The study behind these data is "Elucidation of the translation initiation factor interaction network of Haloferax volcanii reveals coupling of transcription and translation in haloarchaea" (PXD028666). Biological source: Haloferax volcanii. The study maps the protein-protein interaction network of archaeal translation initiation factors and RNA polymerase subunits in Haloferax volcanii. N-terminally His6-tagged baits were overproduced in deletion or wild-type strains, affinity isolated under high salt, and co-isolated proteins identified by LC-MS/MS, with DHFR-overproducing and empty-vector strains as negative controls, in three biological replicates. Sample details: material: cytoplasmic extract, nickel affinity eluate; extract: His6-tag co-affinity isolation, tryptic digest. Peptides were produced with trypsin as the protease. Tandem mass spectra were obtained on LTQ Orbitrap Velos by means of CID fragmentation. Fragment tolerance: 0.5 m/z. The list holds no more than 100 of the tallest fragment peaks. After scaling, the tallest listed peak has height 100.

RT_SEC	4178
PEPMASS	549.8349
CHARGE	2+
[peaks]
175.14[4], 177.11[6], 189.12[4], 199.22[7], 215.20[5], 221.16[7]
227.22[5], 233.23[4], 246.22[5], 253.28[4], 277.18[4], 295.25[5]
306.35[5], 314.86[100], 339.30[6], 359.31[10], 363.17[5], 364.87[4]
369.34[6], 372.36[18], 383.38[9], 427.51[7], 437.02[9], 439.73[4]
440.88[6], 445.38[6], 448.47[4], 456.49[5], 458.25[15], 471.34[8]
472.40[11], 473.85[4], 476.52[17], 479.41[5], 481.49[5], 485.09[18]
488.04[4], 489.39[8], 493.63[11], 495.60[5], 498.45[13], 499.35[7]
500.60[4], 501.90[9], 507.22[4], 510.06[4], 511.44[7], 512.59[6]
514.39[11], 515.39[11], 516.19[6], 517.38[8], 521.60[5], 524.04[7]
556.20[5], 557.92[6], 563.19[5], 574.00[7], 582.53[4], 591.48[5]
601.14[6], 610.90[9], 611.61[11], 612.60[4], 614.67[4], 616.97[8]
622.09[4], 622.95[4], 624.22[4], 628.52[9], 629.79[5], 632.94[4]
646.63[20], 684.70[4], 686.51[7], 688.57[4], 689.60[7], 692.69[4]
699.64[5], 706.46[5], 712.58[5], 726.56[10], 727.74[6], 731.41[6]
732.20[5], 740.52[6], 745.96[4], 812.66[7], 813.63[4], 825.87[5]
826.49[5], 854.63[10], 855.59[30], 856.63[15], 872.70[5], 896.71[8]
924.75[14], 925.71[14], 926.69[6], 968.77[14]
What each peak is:
mz,ion
314.86,y5²⁺
855.59,y7-NH3
372.36,y6²⁺
856.63,y7-NH3 13C
924.75,b8
498.45,y4-NH3
493.63,y8²⁺
359.31,y3
854.63,y7-H2O
726.56,y6-NH3
437.02,y7²⁺
628.52,y5
471.34,b4
199.22,a2
727.74,y6-NH3 13C
740.52,b6
227.22,b2
246.22,y2
175.14,y1
Interpretation: ILEDLRLAR
Est. probability: 99%
Modifications: none
Formula: C48H87N15O14
Monoisotopic mass: 1097.6557 Da
Precursor error: -0.4 ppm
Share of listed intensity explained: 35%
Bonds covered: 7 of 8
Neutral mass: 1097.655 Da